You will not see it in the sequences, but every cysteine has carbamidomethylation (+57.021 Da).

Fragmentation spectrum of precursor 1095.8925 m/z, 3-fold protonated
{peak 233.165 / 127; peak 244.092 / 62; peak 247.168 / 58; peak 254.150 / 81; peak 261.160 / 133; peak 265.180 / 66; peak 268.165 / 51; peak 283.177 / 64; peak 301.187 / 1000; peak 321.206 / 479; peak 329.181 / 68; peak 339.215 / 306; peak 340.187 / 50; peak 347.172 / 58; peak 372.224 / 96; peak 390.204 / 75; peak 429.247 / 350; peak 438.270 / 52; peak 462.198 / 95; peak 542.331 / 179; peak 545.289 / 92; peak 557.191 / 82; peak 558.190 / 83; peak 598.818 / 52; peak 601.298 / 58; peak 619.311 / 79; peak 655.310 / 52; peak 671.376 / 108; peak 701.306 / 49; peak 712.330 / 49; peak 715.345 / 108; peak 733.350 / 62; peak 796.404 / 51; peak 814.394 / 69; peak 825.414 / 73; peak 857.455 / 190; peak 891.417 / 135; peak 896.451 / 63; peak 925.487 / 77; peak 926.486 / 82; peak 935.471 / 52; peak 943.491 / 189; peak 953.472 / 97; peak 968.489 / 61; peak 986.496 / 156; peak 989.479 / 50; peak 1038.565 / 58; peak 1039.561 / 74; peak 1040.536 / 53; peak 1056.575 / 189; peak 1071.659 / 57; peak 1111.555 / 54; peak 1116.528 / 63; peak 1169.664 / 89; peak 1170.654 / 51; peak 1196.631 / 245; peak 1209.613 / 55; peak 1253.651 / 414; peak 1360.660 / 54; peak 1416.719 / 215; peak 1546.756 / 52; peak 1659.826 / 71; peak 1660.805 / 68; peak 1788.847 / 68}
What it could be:
#1 LFETQGGPIILSQIENEYGPIEWEIGAPGK (99%)
Precursor error: -1.5 ppm; Bond coverage: 18 of 29; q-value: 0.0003; Observed mass: 3284.656 Da
Assignments:
{peak 233.165 / 127 a2; peak 244.092 / 62 internal-EN; peak 247.168 / 58 none; peak 254.150 / 81 none; peak 261.160 / 133 b2; peak 265.180 / 66 none; peak 268.165 / 51 internal-GPI; peak 283.177 / 64 y3-H2O; peak 301.187 / 1000 y3; peak 321.206 / 479 none; peak 329.181 / 68 internal-LSQ; peak 339.215 / 306 none; peak 340.187 / 50 internal-PIE; peak 347.172 / 58 none; peak 372.224 / 96 y4; peak 390.204 / 75 b3; peak 429.247 / 350 y5; peak 438.270 / 52 none; peak 462.198 / 95 none; peak 542.331 / 179 y6; peak 545.289 / 92 none; peak 557.191 / 82 none; peak 558.190 / 83 none; peak 598.818 / 52 y11++; peak 601.298 / 58 b5-H2O; peak 619.311 / 79 b5; peak 655.310 / 52 internal-PIEWE; peak 671.376 / 108 y7; peak 701.306 / 49 none; peak 712.330 / 49 none; peak 715.345 / 108 b7-H2O; peak 733.350 / 62 b7; peak 796.404 / 51 none; peak 814.394 / 69 none; peak 825.414 / 73 none; peak 857.455 / 190 y8; peak 891.417 / 135 none; peak 896.451 / 63 none; peak 925.487 / 77 b9-H2O; peak 926.486 / 82 b9-H2O 13C; peak 935.471 / 52 none; peak 943.491 / 189 b9; peak 953.472 / 97 none; peak 968.489 / 61 y9-H2O; peak 986.496 / 156 y9; peak 989.479 / 50 none; peak 1038.565 / 58 b10-H2O; peak 1039.561 / 74 b10-NH3; peak 1040.536 / 53 none; peak 1056.575 / 189 b10; peak 1071.659 / 57 none; peak 1111.555 / 54 none; peak 1116.528 / 63 none; peak 1169.664 / 89 b11; peak 1170.654 / 51 none; peak 1196.631 / 245 y11; peak 1209.613 / 55 none; peak 1253.651 / 414 y12; peak 1360.660 / 54 none; peak 1416.719 / 215 y13; peak 1546.756 / 52 none; peak 1659.826 / 71 none; peak 1660.805 / 68 none; peak 1788.847 / 68 y16}

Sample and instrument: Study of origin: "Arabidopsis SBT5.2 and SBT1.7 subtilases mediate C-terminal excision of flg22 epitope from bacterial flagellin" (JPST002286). Apoplastic fluid or o-chlorophenol-extracted culture medium proteins (or gel pieces) reduced with TCEP, alkylated, Lys-C/trypsin digested, C18 desalted; flagellin digests extracted without trypsin. Nano-LC C18, Q Exactive DDA, HCD top10. Sample conditions: organism: Arabidopsis thaliana; strain: Columbia; material: leaf apoplastic fluid; genotype: wild type; extract: Lys-C/trypsin digest. The proteins were cleaved with trypsin. Mass spectrometer Q Exactive, fragmentation HCD.